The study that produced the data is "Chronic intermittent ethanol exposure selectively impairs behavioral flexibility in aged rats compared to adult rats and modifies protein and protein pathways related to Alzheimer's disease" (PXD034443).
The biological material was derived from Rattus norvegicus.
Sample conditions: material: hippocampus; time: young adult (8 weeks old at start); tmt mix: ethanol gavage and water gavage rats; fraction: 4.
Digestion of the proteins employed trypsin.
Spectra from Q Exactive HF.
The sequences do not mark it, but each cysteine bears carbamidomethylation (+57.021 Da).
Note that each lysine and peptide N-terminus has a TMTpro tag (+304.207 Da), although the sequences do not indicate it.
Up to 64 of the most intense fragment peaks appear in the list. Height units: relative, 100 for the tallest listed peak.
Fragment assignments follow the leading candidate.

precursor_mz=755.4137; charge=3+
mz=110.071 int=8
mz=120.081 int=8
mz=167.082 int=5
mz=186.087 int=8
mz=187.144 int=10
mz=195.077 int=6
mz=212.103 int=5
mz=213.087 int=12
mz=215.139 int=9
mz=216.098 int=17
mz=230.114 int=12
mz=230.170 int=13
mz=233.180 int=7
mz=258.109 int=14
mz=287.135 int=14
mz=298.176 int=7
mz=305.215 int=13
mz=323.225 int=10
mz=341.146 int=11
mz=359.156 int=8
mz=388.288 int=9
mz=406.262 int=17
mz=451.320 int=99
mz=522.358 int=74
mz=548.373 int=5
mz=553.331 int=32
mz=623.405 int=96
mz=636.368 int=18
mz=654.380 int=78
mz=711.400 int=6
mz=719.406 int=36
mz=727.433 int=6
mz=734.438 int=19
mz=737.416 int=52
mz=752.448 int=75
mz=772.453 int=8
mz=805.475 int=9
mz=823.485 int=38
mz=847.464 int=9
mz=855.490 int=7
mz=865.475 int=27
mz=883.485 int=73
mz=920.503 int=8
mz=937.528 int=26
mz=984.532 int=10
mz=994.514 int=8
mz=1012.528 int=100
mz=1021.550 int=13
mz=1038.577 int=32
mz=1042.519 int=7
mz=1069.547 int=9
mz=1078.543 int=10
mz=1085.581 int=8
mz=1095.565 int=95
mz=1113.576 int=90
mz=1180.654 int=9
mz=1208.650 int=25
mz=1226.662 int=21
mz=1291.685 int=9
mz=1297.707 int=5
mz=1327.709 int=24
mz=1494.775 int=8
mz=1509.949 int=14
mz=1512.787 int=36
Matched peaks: y1 451.320; y2 522.358; y3 623.405; y4 752.448; y5 823.485; y6 937.528; y7 1038.577; b1 406.262; b2 553.331; b3 654.380; b5 883.485; b6 1012.528; b7 1113.576; b8 1226.662; b9 1327.709; b11 1512.787; y4-18 734.438; y5-18 805.475; y6-17 920.503; y7-17 1021.550; b3-18 636.368; b4-18 737.416; b5-18 865.475; b6-18 994.514; b7-18 1095.565; b8-18 1208.650; b11-18 1494.775; a5 855.490; a6 984.532; a7 1085.581; NA internal 186.087; TI-28 internal 187.144; TQ-18 internal 212.103; TI internal 215.139; TN internal 216.098; TQ internal 230.114; QE internal 258.109; TNA internal 287.135; TQE-18 internal 341.146; TQE internal 359.156; F immonium 120.081; tag ion 305.215
Best candidate: TFTTQETITNAETAK [high]
Modified residues: only the fixed ones
Chemical formula: C86[13C]14H164N20[15N]4O34
Calculated monoisotopic mass: 2263.2193 Da
Share of listed intensity explained: 87%
Cleavages seen: 13 of 14
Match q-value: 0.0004
From protein: Glucose-6-phosphate isomerase (Gpi, Q6P6V0)
Protein's organism: Rattus norvegicus
Order not shown by the fragments: T4-Q5